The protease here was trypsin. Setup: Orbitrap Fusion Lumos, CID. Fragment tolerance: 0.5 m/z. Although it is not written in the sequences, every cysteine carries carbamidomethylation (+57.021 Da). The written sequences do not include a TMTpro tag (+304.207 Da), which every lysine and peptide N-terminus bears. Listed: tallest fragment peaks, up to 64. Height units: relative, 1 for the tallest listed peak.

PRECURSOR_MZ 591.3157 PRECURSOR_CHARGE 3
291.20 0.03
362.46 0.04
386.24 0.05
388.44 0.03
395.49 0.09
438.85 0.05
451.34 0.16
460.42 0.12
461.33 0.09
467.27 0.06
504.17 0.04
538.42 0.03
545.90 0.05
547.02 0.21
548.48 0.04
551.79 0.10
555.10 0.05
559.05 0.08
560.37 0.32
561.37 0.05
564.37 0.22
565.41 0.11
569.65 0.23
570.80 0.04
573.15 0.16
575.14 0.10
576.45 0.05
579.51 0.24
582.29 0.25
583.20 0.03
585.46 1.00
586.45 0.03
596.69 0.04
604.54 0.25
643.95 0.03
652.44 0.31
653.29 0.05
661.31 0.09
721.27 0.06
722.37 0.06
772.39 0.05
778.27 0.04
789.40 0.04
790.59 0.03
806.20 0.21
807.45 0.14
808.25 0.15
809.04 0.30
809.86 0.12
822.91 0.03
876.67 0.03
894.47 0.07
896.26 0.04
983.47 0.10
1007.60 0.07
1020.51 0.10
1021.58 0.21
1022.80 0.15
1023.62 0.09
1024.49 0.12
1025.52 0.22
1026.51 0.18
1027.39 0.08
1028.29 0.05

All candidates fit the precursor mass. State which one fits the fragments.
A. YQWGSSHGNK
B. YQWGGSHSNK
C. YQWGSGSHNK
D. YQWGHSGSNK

Pick B, YQWGGSHSNK. Per candidate, the matched b and y ions number 7 for A, 14 for B, 10 for C and 8 for D.

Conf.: very high, 98%
Peak identities: 585.46 parent-18^3, 560.37 b7^2, 652.44 y3, 604.54 b8^2, 451.34 y1, 983.47 b6, 551.79 b7-18^2, 395.49 y4^2, 661.31 b9^2, 467.27 y6^2, 653.29 y3 iso1, 438.85 y5^2, 789.40 y4, 876.67 y5